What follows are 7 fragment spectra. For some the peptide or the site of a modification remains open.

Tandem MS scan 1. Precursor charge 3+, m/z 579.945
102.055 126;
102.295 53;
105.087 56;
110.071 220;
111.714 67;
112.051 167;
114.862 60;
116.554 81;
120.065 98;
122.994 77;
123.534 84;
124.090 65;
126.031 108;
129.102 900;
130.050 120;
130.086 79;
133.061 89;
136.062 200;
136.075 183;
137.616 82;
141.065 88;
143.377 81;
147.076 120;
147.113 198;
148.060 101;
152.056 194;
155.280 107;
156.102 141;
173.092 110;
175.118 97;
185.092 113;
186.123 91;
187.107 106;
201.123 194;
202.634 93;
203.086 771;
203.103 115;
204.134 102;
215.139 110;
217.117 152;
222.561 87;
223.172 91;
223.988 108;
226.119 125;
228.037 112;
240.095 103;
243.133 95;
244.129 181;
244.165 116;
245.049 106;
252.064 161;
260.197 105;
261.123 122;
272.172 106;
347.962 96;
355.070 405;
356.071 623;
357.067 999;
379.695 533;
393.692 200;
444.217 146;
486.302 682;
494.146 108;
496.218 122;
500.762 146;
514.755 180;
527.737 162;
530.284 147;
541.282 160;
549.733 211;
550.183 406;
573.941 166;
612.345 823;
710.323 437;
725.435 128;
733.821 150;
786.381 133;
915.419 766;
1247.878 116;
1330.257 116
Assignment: HYKDEIELGS(+79.97)PGKGK, 0.90
Formula: C73H117N20O27P
Protein: BTB domain-containing protein (A0A913XE87)
What each peak is: 102.055 (imm E), 110.071 (imm H), 129.102 (y1-H2O+), 130.086 (y1-NH3+), 136.075 (imm Y), 147.113 (y1+), 186.123 (y2-H2O+), 187.107 (y2-NH3+), 204.134 (y2+), 393.692 (b6++), 486.302 (y5+), 514.755 (b8++), 573.941 (precursor-H2O+++), 612.345 (y7-H3PO4+), 710.323 (y7+), 725.435 (y8-H3PO4+), 786.381 (b6+), 915.419 (b7+)

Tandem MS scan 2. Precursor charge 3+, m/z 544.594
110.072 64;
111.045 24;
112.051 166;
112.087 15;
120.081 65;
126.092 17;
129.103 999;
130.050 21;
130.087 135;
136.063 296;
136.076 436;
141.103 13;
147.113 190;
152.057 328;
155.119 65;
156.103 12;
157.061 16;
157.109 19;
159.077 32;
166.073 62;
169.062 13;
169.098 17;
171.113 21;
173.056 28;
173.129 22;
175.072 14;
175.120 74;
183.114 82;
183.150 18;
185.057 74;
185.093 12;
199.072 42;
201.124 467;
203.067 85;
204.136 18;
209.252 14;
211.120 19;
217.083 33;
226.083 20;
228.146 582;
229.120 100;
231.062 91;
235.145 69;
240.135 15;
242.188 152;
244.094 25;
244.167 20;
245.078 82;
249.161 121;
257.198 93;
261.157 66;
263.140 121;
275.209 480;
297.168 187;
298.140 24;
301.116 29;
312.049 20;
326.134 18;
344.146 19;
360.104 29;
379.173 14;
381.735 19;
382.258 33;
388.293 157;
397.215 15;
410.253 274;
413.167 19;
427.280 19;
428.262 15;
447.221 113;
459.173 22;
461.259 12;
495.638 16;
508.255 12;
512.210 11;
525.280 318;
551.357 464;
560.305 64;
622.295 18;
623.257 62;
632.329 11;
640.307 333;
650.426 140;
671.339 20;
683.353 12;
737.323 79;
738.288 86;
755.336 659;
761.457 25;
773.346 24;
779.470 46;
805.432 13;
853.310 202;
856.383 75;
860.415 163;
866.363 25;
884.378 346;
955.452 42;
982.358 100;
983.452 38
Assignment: RAS(+79.97)LDDDEVYIKK, 0.99
Formula: C67H111N18O27P
What each peak is: 112.087 (imm R-NH3), 129.103 (y1-H2O+), 130.087 (y1-NH3+), 136.076 (imm Y), 147.113 (y1+), 201.124 (internal-LD-CO), 203.067 (internal-DD-CO), 211.120 (b2-NH3+), 217.083 (internal-DE-CO), 228.146 (b2+), 229.120 (internal-LD), 231.062 (internal-DD), 235.145 (internal-VY-CO), 242.188 (internal-IK), 245.078 (internal-DE), 257.198 (y2-H2O+), 263.140 (internal-VY), 275.209 (y2+), 297.168 (b3-H3PO4+), 344.146 (internal-LDD), 360.104 (internal-DDE), 388.293 (y3+), 410.253 (b4-H3PO4+), 459.173 (internal-LDDD), 525.280 (b5-H3PO4+), 551.357 (y4+), 623.257 (b5+), 640.307 (b6-H3PO4+), 650.426 (y5+), 738.288 (b6+), 755.336 (b7-H3PO4+), 761.457 (y6-H2O+), 779.470 (y6+), 853.310 (b7+), 884.378 (b8-H3PO4+), 982.358 (b8+), 983.452 (b9-H3PO4+)

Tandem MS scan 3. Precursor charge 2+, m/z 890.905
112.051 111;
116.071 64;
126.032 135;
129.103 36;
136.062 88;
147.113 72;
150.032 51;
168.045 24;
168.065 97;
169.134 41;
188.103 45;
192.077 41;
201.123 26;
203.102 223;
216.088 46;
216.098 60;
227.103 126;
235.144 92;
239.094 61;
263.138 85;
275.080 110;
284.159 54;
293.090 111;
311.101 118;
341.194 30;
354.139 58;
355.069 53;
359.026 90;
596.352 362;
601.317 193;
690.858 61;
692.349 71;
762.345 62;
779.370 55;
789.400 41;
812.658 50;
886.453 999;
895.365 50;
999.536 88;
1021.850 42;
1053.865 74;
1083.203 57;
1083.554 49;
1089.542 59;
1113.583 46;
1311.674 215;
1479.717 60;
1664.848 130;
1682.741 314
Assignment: NTSS(+79.97)PTNLPSTPEVEK, 0.95
Formula: C71H118N19O32P
What each peak is: 129.103 (y1-H2O+), 147.113 (y1+), 188.103 (a2+), 216.098 (b2+), 601.317 (y5+), 690.858 (y13-H3PO4++), 789.400 (y7+), 886.453 (y8+), 895.365 (b8+), 999.536 (y9+), 1113.583 (y10+), 1311.674 (y12+)

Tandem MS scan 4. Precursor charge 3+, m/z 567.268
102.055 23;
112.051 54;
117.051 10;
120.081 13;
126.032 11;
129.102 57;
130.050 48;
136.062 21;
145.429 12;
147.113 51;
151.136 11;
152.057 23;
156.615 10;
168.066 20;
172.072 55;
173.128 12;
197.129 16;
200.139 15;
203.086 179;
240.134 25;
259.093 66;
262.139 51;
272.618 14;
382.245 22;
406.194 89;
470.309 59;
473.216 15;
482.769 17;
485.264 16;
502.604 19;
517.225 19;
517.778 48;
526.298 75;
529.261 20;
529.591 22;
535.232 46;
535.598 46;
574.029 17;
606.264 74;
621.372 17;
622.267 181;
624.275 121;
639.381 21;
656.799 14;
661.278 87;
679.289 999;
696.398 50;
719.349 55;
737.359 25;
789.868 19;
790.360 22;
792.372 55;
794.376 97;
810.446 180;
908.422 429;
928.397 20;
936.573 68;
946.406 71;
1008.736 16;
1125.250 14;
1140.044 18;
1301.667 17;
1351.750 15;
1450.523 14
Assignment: KLS(+79.97)AGSIGNIGSEGSDK, 0.95
Formula: C66H115N20O30P
What each peak is: 102.055 (imm E), 129.102 (y1-H2O+), 147.113 (y1+), 172.072 (internal-GN), 262.139 (y2+), 382.245 (b4-H3PO4+), 406.194 (y4+), 473.216 (y10-H2O++), 517.225 (y5-H2O+), 526.298 (b6-H3PO4+), 535.232 (y5+), 606.264 (b6-H2O+), 622.267 (y6+), 624.275 (b6+), 639.381 (b7-H3PO4+), 661.278 (y7-H2O+), 679.289 (y7+), 696.398 (b8-H3PO4+), 719.349 (b7-H2O+), 737.359 (b7+), 792.372 (y8+), 794.376 (b8+), 810.446 (b9-H3PO4+), 908.422 (b9+), 946.406 (y10-NH3+)

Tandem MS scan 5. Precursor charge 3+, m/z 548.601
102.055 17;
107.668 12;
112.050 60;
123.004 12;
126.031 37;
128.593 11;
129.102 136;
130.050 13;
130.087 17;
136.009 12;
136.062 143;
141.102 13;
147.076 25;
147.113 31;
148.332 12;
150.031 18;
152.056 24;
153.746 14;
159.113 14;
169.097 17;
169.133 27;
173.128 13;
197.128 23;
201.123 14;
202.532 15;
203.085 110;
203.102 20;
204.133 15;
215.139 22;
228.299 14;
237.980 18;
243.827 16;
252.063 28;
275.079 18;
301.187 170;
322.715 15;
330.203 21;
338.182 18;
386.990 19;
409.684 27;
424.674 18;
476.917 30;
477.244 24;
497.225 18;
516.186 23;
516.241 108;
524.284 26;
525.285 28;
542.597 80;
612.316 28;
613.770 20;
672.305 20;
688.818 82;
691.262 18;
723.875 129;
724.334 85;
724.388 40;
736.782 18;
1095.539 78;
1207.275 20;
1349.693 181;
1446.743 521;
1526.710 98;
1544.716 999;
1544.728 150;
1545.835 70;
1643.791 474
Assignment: VPATHRLSNAS(+79.97)EPGK, 0.80; alternatively VPATHRLS(+79.97)NASEPGK, 0.15
Same sequence; the site is what is uncertain.
What each peak is under the best match: 102.055 (imm E), 129.102 (y1-H2O+), 130.087 (y1-NH3+), 141.102 (internal-PA-CO), 147.113 (y1+), 169.097 (internal-PA), 169.133 (a2+), 173.128 (internal-LS-CO), 197.128 (b2+), 201.123 (internal-LS), 204.133 (y2+), 301.187 (y3+), 524.284 (b10++), 542.597 (precursor-H2O+++), 672.305 (b12++), 688.818 (y12++), 723.875 (y14-H3PO4++), 724.334 (y13++), 1349.693 (y13-H3PO4+), 1446.743 (y14-H3PO4+), 1526.710 (y14-H2O+), 1544.716 (y14+), 1643.791 (precursor+)

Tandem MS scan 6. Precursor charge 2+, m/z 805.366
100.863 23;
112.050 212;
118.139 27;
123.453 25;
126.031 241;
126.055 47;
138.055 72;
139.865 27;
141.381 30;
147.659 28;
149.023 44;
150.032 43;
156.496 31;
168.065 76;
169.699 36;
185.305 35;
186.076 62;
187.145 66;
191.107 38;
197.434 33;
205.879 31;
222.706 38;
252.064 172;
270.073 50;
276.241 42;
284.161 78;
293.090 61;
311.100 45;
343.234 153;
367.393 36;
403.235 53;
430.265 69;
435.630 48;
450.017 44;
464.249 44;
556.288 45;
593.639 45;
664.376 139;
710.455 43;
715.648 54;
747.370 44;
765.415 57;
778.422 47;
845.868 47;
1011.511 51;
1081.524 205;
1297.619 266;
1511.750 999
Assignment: T(+79.97)ISFSESNPHSPVK, 0.45; alternatively TIS(+79.97)FSESNPHSPVK, 0.40
Same sequence; the site is what is uncertain.
Protein: C2 domain-containing protein (A0A913Y139)
What each peak is under the best match: 284.161 (b3-H3PO4+), 343.234 (y3+), 430.265 (y4+), 664.376 (y6+), 778.422 (y7+), 1081.524 (y10+), 1297.619 (y12-H2O+)

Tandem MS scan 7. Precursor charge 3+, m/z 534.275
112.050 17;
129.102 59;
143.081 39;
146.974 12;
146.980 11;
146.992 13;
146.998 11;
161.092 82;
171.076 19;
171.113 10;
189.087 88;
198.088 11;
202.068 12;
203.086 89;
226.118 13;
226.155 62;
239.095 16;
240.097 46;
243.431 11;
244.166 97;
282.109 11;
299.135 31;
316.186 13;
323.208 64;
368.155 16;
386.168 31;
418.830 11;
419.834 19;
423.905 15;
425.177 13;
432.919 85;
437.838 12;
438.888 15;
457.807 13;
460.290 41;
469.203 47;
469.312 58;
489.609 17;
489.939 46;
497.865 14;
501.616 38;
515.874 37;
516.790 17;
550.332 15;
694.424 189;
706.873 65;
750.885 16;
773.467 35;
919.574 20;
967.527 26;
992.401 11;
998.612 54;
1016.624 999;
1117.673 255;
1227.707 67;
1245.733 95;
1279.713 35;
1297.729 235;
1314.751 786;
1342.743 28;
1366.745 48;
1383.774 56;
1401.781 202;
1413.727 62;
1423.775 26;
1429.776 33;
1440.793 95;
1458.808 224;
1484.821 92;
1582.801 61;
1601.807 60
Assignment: TSS(+79.97)QTPPKPQPKPK, 0.75; alternatively TSSQT(+79.97)PPKPQPKPK, 0.20
Same sequence; the site is what is uncertain.
What each peak is under the best match: 129.102 (y1-H2O+), 161.092 (a2+), 171.076 (b2-H2O+), 189.087 (b2+), 226.118 (internal-PQ), 226.155 (y2-H2O+), 244.166 (y2+), 323.208 (internal-PPK), 386.168 (b4-H3PO4+), 460.290 (y8++), 469.312 (y4+), 501.616 (precursor-H3PO4+++), 550.332 (y10-H2O++), 694.424 (y6+), 706.873 (y12++), 919.574 (y8+), 1016.624 (y9+), 1117.673 (y10+), 1245.733 (y11+), 1314.751 (y12-H3PO4+), 1401.781 (y13-H3PO4+)

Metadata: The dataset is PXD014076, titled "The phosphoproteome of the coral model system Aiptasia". Organism: Exaiptasia diaphana. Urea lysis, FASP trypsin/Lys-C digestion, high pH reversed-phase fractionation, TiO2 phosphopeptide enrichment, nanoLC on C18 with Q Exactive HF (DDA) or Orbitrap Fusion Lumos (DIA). The peptides come from proteins digested with trypsin. These are deconvoluted peaks, so an ion of higher charge, the precursor included, can appear at its 1+ m/z.